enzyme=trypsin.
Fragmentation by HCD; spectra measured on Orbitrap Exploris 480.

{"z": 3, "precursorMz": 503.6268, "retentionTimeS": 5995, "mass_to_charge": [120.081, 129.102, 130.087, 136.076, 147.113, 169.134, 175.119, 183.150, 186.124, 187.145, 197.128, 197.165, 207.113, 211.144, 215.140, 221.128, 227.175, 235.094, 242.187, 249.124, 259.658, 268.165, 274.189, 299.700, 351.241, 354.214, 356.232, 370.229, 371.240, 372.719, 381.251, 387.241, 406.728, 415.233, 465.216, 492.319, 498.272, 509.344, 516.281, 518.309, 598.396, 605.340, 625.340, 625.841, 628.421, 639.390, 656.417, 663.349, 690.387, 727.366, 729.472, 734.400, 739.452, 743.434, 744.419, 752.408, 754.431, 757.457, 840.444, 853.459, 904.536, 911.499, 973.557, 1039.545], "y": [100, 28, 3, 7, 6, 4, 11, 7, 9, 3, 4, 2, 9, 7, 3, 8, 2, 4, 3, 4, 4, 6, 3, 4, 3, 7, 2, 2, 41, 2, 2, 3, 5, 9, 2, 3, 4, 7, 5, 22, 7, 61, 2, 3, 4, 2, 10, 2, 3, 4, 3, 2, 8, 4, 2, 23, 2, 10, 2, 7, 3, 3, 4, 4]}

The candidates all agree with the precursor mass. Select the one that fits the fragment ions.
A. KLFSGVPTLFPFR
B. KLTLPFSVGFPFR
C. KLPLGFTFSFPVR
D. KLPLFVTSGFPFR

Choice C (KLPLGFTFSFPVR). The matched b and y ions number 2 for A, 2 for B, 14 for C and 2 for D.

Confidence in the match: 99%
Assignments:
  120.081 imm F
  169.134 internal PV-28
  175.119 y1
  183.150 internal LP-28
  186.124 y3^2
  197.128 internal PV
  211.144 internal LP
  221.128 internal FT-28
  242.187 b2
  249.124 internal FT
  259.658 y4^2
  268.165 internal PLG
  274.189 y2
  354.214 y3-17
  370.229 b7-18^2
  371.240 y3
  381.251 internal LPLG
  415.233 internal PLGF
  492.319 b5-17
  509.344 b5
  516.281 internal PLGFT
  518.309 y4
  605.340 y5
  625.340 y11-18^2
  625.841 y11-18^2 13C
  628.421 a6
  639.390 b6-17
  656.417 b6
  663.349 internal PLGFTF
  729.472 a7
  734.400 y6-18
  739.452 b7-18
  752.408 y6
  757.457 b7
  853.459 y7
  904.536 b8
  973.557 b9-18
  1039.545 y9-18